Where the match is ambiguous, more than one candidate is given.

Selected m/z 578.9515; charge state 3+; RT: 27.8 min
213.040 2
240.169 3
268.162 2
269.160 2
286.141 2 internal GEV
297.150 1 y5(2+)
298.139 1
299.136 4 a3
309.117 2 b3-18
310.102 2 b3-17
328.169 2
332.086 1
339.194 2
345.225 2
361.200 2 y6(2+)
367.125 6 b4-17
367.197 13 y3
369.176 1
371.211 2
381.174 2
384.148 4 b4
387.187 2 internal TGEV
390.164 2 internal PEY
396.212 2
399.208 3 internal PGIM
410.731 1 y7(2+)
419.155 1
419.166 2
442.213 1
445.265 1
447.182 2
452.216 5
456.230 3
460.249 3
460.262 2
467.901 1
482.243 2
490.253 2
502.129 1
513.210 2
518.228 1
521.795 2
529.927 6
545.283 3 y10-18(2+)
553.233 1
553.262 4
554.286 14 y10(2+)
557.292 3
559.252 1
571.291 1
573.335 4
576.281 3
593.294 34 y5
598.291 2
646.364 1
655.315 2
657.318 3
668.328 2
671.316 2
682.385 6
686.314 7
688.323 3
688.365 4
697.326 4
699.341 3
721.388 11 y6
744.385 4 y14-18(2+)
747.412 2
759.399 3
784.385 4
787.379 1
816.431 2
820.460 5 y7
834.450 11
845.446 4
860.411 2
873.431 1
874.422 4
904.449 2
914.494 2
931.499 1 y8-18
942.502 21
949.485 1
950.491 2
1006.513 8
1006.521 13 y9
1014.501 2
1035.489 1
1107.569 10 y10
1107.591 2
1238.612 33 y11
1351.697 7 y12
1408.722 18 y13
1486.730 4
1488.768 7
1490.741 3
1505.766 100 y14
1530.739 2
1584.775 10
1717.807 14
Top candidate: DNPGIMTGEVKPEYGK
Confidence: secure
Also possible: nothing close
Mods: none
Calculated mass: 1733.8294 Da
Precursor mass error: +1.9 ppm
Matched intensity: 56%
Cleavages seen: 10 of 15
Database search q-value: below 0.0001
Protein match: K(+)-insensitive pyrophosphate-energized proton pump (hppA, Q9A8J0)
Protein positions: 559-574
Measured neutral mass: 1733.833 Da
Residues whose order the peaks leave open: D1-N2, G8-E9, P12-E13, Y14-K16

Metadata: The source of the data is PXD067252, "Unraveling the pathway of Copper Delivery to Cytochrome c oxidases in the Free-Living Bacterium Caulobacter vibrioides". Taxonomy: Caulobacter vibrioides NA1000. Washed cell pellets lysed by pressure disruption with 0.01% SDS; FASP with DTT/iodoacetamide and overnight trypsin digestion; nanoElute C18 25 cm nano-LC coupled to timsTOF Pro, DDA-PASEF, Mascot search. Peptides were generated by digestion with trypsin. Instrument for these spectra: timsTOF Pro.